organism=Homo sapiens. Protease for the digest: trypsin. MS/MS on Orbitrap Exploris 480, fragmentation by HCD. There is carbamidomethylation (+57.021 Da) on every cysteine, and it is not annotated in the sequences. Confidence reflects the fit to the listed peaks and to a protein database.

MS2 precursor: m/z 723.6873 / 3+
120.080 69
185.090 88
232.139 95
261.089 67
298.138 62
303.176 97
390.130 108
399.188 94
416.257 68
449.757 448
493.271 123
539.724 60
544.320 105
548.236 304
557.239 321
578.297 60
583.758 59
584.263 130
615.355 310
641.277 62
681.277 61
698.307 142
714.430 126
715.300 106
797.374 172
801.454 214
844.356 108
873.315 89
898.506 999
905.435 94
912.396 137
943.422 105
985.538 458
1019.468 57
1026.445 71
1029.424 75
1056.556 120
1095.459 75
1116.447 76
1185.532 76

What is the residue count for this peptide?
Residues: 22.

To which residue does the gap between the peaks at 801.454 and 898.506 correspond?
Observed 97.052, residue mass 97.053, matched to proline (P).

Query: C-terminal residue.
R (arginine).

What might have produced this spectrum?
PAETNANVDNSASPSVAQLAGR
Match confidence: 0.99

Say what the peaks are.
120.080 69 unknown
185.090 88 SP internal
232.139 95 y2+
261.089 67 unknown
298.138 62 b3+
303.176 97 y3+
390.130 108 unknown
399.188 94 b4+
416.257 68 y4+
449.757 448 y9++
493.271 123 y10++
539.724 60 unknown
544.320 105 y5+
548.236 304 unknown
557.239 321 unknown
578.297 60 unknown
583.758 59 unknown
584.263 130 b6+
615.355 310 y6+
641.277 62 unknown
681.277 61 b7-NH3+
698.307 142 b7+
714.430 126 y7+
715.300 106 unknown
797.374 172 b8+
801.454 214 y8+
844.356 108 unknown
873.315 89 unknown
898.506 999 y9+
905.435 94 unknown
912.396 137 b9+
943.422 105 unknown
985.538 458 y10+
1019.468 57 unknown
1026.445 71 b10+
1029.424 75 unknown
1056.556 120 unknown
1095.459 75 b11-H2O+
1116.447 76 unknown
1185.532 76 unknown

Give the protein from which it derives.
CapZ-interacting protein (RCSD1, Q6JBY9), residues 5 to 26.

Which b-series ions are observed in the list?
b3, b4, b6, b7, b8, b9 and b10.

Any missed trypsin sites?
Missed sites: 0.

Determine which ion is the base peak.
The ion y9+ gives the peak at m/z 898.506; it corresponds to the last 9 residues (PSVAQLAGR), charge 1+.